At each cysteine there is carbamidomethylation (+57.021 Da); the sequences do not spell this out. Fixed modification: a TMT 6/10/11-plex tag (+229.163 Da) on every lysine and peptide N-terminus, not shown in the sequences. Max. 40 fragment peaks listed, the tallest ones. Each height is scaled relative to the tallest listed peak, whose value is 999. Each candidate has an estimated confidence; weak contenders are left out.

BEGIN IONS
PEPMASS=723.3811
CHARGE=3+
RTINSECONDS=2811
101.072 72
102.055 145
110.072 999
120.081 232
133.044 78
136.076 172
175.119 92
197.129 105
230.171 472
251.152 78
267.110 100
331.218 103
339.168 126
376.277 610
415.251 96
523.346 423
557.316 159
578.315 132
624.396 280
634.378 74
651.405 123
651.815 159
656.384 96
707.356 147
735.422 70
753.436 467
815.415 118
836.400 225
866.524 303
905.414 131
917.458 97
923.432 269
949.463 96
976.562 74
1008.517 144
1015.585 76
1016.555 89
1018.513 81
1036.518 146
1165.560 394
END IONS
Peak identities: {"y(1) +K": 376.277, "y(2) +F": 523.346, "y(3) +T": 624.396, "y(4) +E": 753.436, "y(5) +L": 866.524, "b(2) +NA": 415.251, "b(3) +Y": 578.315, "b(4) +E": 707.356, "b(5) +E": 836.400, "b(6) +S": 923.432, "b(7) +L": 1036.518, "b(8) +E": 1165.560, "b(9)++ +H": 651.815, "y(4)-H2O": 735.422, "b(6)-H2O": 905.414, "b(7)-H2O": 1018.513, "a(7)": 1008.517, "internal-HL": 251.152, "internal-EH": 267.110, "imm. E": 102.055, "imm. H": 110.072, "imm. F": 120.081, "imm. Y": 136.076, "intact tag": 230.171}
Putative IDs: {"NAYEESLEHLETFK": "near certain, 99%"}
Mods: only the fixed ones
Precursor error: +0.5 ppm
Backbone bonds with an ion: 12 of 13
Measured neutral mass: 2167.121 Da

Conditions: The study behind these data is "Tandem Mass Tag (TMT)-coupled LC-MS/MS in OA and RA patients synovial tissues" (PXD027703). The sample originates from Homo sapiens. The sample: run type: fraction series; material: synovial tissue; mixed groups: rheumatoid arthritis pools and osteoarthritis pools; extract: high pH reversed-phase peptide fraction. The proteins were cleaved with trypsin. Mass spectrometer: Q Exactive. Fragmentation method: HCD.